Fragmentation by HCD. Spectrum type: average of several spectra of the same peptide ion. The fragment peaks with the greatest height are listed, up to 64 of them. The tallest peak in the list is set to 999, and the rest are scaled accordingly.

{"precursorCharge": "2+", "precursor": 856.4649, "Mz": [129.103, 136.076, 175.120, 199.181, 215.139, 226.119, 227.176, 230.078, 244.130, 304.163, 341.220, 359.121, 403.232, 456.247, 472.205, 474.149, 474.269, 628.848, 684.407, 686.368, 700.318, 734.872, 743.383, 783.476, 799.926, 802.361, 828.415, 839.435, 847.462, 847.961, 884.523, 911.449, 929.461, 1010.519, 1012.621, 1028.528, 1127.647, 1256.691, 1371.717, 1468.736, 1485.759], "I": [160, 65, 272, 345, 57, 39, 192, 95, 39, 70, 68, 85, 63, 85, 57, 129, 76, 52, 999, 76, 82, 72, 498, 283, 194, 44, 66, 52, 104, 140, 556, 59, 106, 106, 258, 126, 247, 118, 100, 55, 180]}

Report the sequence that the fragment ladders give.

Precursor m/z = 856.4649, charge = 2+, neutral mass = 1710.915 Da.

y series from the C-terminal end, starting value H2O + H+ (19.018):
y1 175.120: +156.102 = R
y2 304.163: +129.043 = E
y3 403.232: +99.069 = V
y4 474.269: +71.037 = A
y6 684.407: +210.138 = a gap consistent with L/I + P
y7 783.476: +99.069 = V
y8 884.523: +101.047 = T
y9 1012.621: +128.098 = K
y10 1127.647: +115.026 = D
y11 1256.691: +129.044 = E
y12 1371.717: +115.026 = D
y13 1485.759: +114.042 = N
Last y ion to whole peptide (MH+): 226.16 = a gap consistent with L/I + L/I

Starting from a proton (1.007), the b series reads from the N-terminus:
b2 227.176: +226.169 = a gap consistent with L/I + L/I
b3 341.220: +114.044 = N
b4 456.247: +115.027 = D
b6 700.318: +244.071 = a gap consistent with D + E, or M(+15.99) + P
b7 828.415: +128.097 = K
b8 929.461: +101.046 = T
b9 1028.528: +99.067 = V

These singly charged ions give only part of the sequence: [gap 226.169]NDEDKTV[gap 210.138]AVER.

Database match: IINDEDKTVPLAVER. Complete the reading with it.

Gap 226.169 -> II (226.168)
Gap 210.138 -> PL (210.137)
Calculated mass 1710.915 Da; observed 1710.915 Da.

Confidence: confident
Fragment assignments:
  175.120 y1
  304.163 y2
  403.232 y3
  474.269 y4
  684.407 y6
  783.476 y7
  884.523 y8
  1012.621 y9
  1127.647 y10
  1256.691 y11
  628.848 y11++
  1371.717 y12
  686.368 y12++
  1485.759 y13
  743.383 y13++
  799.926 y14++
  227.176 b2
  341.220 b3
  456.247 b4
  700.318 b6
  828.415 b7
  929.461 b8
  1028.528 b9
  1468.736 y13-NH3
  734.872 y13-NH3++
  911.449 b8-H2O
  1010.519 b9-H2O
  199.181 a2
  847.462 precursor-H2O++
  847.961 precursor-NH3++
  230.078 internal-ND
  244.130 internal-DK
  359.121 internal-NDE
  472.205 internal-INDE
  474.149 internal-NDED